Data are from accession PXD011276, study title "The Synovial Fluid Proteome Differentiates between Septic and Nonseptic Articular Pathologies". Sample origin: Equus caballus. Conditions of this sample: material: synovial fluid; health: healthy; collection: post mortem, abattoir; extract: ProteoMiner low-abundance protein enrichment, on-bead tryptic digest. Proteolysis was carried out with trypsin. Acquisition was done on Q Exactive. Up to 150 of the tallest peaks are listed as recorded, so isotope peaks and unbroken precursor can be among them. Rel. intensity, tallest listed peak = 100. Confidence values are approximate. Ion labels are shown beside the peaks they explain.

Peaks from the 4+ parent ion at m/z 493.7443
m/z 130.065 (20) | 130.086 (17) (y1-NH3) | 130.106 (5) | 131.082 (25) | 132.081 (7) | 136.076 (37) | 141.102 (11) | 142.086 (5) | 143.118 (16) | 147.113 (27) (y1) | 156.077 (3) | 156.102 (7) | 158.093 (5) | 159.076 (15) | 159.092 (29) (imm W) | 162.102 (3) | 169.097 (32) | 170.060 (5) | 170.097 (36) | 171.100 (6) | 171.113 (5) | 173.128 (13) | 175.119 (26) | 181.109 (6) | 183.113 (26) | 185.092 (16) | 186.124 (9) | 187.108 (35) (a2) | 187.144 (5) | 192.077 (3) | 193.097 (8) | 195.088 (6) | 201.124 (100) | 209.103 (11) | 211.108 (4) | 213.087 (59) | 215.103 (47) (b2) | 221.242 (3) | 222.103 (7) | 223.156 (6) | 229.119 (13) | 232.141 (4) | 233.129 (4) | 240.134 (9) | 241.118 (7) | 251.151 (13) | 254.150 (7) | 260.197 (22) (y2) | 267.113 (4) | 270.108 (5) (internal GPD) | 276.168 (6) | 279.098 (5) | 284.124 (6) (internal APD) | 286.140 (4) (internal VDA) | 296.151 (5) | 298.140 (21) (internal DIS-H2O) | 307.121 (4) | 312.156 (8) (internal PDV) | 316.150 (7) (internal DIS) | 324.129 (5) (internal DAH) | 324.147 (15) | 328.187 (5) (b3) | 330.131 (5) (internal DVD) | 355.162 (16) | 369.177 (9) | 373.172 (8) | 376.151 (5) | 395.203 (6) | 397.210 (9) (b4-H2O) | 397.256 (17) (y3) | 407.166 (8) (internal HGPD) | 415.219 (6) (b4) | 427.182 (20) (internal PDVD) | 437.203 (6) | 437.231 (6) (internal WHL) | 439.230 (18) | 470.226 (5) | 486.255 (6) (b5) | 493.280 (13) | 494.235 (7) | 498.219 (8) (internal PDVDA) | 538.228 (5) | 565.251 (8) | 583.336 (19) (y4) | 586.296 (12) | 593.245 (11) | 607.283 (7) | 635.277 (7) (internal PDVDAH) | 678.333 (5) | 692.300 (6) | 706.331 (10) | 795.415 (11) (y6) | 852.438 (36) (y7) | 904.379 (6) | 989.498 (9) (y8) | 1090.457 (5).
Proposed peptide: VDISAPDVDAHGPDWHLK
Confidence in the match: 99%
Could also be: none
Bonds covered: 11 of 17
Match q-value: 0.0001